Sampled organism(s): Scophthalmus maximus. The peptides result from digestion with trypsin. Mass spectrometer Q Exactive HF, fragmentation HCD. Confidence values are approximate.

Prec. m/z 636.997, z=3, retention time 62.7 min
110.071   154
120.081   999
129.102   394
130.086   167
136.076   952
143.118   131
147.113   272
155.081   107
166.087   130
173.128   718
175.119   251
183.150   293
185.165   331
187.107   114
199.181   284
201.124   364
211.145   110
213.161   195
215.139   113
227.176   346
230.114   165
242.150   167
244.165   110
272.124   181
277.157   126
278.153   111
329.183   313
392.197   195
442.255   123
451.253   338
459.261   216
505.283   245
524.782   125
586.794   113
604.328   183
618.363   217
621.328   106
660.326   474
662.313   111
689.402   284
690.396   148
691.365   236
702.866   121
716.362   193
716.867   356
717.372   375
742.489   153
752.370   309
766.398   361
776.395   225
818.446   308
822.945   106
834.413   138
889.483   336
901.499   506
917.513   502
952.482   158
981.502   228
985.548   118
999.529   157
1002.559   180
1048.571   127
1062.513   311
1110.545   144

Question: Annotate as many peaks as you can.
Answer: 147.113 y1 +K, 278.153 y2 +M, 392.197 y3 +N, 505.283 y4 +L, 618.363 y5 +L, 689.402 y6 +A, 818.446 y7 +E, 981.502 y8 +Y, 1110.545 y9 +E, 201.124 b2 +SI, 329.183 b3 +Q, 129.102 y1-H2O, 130.086 y1-NH3, 173.128 a2, 136.076 Imm-Y

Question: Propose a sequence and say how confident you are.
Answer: SIQLQTQEYEALLNMK 0.99

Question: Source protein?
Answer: IF rod domain-containing protein (F2P81_011969, A0A6A4ST99), residues 453 to 468; the same sequence is also encoded elsewhere (other genes: 2).